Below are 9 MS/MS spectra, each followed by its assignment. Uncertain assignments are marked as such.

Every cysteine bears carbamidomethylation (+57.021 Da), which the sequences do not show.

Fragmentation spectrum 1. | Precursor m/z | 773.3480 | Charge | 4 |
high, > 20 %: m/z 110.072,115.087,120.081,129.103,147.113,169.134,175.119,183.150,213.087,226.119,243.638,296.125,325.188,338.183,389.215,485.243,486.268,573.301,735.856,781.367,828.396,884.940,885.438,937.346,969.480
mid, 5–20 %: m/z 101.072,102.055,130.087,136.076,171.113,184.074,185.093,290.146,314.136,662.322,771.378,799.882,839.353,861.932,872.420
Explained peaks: {"y1 +R": 175.12, "y2 +Y": 338.18, "y10(2+)": 662.32, "y11(2+) +F": 735.86, "y12(2+) +Q": 799.88, "y13(2+) +G": 828.40, "y14(2+) +I": 884.94, "b8": 937.35, "b2-18": 185.09, "internal PDT-18": 296.13, "internal PDT": 314.14, "immonium Q": 101.07, "immonium E": 102.06, "immonium H": 110.07, "immonium F": 120.08, "immonium Y": 136.08, "y14(2+) M+1": 885.44}
Match: TTAHFS[Phospho]PDPDTAIGQFGCLICRPEYR as its M+1 isotope
Reliability: 0.60
Runners-up: TT[Phospho]AHFSPDPDTAIGQFGCLICRPEYR as its M+1 isotope 0.15; T[Phospho]TAHFSPDPDTAIGQFGCLICRPEYR as its M+1 isotope 0.10
Positional isomers that this scan does not fully resolve.

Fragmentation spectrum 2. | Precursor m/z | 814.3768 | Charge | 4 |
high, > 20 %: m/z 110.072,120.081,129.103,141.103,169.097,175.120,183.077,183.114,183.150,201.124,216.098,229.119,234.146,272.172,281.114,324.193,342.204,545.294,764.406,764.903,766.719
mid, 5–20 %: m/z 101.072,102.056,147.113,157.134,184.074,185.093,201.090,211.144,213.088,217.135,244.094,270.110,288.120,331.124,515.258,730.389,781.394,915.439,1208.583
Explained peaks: none
Match: none found

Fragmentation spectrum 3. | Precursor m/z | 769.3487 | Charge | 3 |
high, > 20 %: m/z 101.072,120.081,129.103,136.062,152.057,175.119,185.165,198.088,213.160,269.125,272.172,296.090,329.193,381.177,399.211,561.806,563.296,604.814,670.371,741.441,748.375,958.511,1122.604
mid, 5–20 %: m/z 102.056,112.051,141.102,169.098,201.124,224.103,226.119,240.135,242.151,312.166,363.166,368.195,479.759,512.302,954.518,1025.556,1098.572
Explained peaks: {"y1 +R": 175.12, "y3 +HS": 399.21, "y4 +I": 512.30, "y9": 954.52, "y10 +A": 1025.56, "y11 +P": 1122.60, "y11(2+)": 561.81, "a1": 102.06, "internal PAG": 226.12, "immonium Q": 101.07}
Match: ES[Phospho]DIEAGDSSLPAGSQAVIHSR
Reliability: 0.55
Runners-up: ESDIEAGDS[Phospho]SLPAGSQAVIHSR 0.20; ESDIEAGDSS[Phospho]LPAGSQAVIHSR 0.15
Positional isomers that this scan does not fully resolve.

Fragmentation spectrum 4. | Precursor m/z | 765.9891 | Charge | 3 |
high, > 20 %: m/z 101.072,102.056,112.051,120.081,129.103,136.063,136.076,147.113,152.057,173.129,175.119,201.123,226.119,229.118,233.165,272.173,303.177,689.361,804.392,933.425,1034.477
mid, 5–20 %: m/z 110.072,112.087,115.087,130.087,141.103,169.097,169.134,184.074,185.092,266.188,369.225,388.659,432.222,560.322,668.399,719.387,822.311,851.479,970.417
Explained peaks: {"y1 +R": 175.12, "y2 +Q": 303.18, "y3 +E": 432.22, "y4 +K": 560.32, "y5 +E": 689.36, "y6 +D": 804.39, "y7 +E": 933.43, "y8 +T": 1034.48, "b7-98": 822.31, "immonium Q": 101.07, "immonium E": 102.06, "immonium R-17": 112.09}
Match: RNS[Phospho]DTS[Phospho]VLDLTEDEKEQR as its M+1 isotope
Reliability: 0.40
Runners-up: RNSDT[Phospho]S[Phospho]VLDLTEDEKEQR as its M+1 isotope 0.30; RNS[Phospho]DT[Phospho]SVLDLTEDEKEQR as its M+1 isotope 0.25
Positional isomers that this scan does not fully resolve.

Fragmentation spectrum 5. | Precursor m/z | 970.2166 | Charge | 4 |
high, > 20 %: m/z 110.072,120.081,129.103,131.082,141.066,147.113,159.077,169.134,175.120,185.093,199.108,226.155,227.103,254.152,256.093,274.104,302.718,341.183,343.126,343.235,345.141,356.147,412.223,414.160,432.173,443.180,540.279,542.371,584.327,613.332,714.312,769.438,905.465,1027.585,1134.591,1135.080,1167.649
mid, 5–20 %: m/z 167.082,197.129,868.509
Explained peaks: {"y1 +K": 147.11, "y3 +PV": 343.24, "y5 +AK": 542.37, "y10": 1027.59, "b2 +AS": 159.08, "b3 +D": 274.10, "b4 +A": 345.14, "b5 +S": 432.17, "y1-18": 129.10, "y12-98": 1167.65, "y12-98(2+)": 584.33, "y18-98(2+)": 905.47, "b2-18": 141.07, "b3-18": 256.09, "b5-18": 414.16, "b14-17(2+)": 714.31, "a2": 131.08, "internal SP-18": 167.08, "internal VP-28": 169.13, "internal SP": 185.09, "internal VP": 197.13, "internal PE-28": 199.11, "internal KP": 226.16, "internal PE": 227.10, "internal PEE": 356.15, "internal DAKP": 412.22, "internal PEES": 443.18}
Match: ASDASPEMEQVKGNELAIVPEESSIAS[Phospho]PSSVDAKPVK as its M+1 isotope
Reliability: 0.80
Runners-up: ASDASPEMEQVKGN[Deamidated]ELAIVPEESSIAS[Phospho]PSSVDAKPVK 0.05
The extra dalton could be deamidation or an isotope peak.

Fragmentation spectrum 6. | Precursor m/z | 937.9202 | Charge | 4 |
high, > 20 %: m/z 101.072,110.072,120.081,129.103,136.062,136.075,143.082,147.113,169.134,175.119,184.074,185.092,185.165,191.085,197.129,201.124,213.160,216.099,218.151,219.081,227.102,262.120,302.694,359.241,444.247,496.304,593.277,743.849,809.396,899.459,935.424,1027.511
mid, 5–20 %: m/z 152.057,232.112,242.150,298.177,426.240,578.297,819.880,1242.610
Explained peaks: {"y1 +R": 175.12, "y3 +AL": 359.24, "y4 +H": 496.30, "y8": 899.46, "y10 +GA": 1027.51, "y11(2+) +Q": 578.30, "y12 +S": 1242.61, "y14(2+) +PM[Oxidation]": 743.85, "b2 +SM": 219.08, "b5 +FNL": 593.28, "a2": 191.09, "internal GAS": 216.10, "internal PVT": 298.18, "internal PVTGA": 426.24, "immonium Q": 101.07, "immonium H": 110.07, "immonium F": 120.08}
Match: SMFNLLCVSETAQS[Phospho]PVTGASTPM[Oxidation]SQGASANMHALR as its M+1 isotope
Reliability: 0.55
Runners-up: SMFNLLCVS[Phospho]ETAQSPVTGASTPM[Oxidation]SQGASANMHALR as its M+1 isotope 0.15; SMFNLLCVSET[Phospho]AQSPVTGASTPM[Oxidation]SQGASANMHALR as its M+1 isotope 0.05; SMFNLLCVSETAQSPVT[Phospho]GASTPM[Oxidation]SQGASANMHALR as its M+1 isotope 0.05
Positional isomers that this scan does not fully resolve.

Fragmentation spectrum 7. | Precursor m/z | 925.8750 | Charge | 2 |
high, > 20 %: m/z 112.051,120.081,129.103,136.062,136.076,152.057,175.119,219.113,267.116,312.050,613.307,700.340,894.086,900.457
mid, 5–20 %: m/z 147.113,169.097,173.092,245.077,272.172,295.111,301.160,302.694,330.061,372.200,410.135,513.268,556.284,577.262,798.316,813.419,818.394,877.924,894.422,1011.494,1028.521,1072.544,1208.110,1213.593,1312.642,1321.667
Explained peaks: {"y1 +R": 175.12, "y8": 798.32, "b2 +YM": 295.11, "b3 +D": 410.14, "y3-98": 301.16, "y4-98": 372.20, "y6-98": 556.28, "y7-98": 613.31, "y8-98": 700.34, "y9-98": 813.42, "y10-98": 900.46, "y11-98": 1028.52, "y14-98": 1213.59, "a2": 267.12, "immonium Y": 136.08}
Match: YMDEGGAQSISGPSAGS[Phospho]R as its M+1 isotope
Reliability: 0.95
Runners-up: none

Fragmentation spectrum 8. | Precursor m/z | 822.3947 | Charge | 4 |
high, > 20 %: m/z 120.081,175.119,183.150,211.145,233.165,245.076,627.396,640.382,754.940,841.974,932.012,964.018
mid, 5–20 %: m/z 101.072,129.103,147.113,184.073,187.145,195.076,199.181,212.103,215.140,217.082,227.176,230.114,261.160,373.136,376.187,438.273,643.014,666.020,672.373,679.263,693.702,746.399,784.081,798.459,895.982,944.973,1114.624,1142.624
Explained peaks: {"y1 +R": 175.12, "y5": 627.40, "b2 +FL": 261.16, "b3 +D": 376.19, "y16-98(2+)": 944.97, "a2": 233.17, "internal DEQ": 373.14, "internal PILN": 438.27, "immonium Q": 101.07, "immonium F": 120.08}
Match: FLDEQTQPILNPET[Phospho]EKTSRPSS[Phospho]PVKQR as its M+1 isotope
Reliability: 0.15
Runners-up: FLDEQTQPILNPETEKTS[Phospho]RPSS[Phospho]PVKQR as its M+1 isotope 0.10; FLDEQTQPILNPETEKTSRPS[Phospho]S[Phospho]PVKQR as its M+1 isotope 0.10; FLDEQTQPILNPETEKT[Phospho]SRPSS[Phospho]PVKQR as its M+1 isotope 0.05
Positional isomers that this scan does not fully resolve.

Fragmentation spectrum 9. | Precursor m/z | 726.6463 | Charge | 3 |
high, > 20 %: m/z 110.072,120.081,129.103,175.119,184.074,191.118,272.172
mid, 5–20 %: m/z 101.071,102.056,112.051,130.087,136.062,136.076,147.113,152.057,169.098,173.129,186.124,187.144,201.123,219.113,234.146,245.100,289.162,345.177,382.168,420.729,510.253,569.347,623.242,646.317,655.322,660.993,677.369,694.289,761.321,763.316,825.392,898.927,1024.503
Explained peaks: {"y1 +R": 175.12, "y3 +GG": 289.16, "y9": 761.32, "b2 +AF": 219.11, "a2": 191.12, "immonium E": 102.06, "immonium F": 120.08}
Match: AFFGAVRPGT[Phospho]AGGM[Oxidation]GGGGEDGGR as its M+1 isotope
Reliability: 0.55
Runners-up: none

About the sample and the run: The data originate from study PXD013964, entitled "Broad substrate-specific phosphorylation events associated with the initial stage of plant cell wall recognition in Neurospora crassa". The sample is from Neurospora crassa. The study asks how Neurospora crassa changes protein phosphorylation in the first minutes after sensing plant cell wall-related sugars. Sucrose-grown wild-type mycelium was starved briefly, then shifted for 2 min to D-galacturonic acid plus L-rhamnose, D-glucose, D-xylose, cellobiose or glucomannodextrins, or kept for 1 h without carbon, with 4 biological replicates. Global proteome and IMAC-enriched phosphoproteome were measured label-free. For digestion, trypsin was used. What were the spectra measured on? Q Exactive.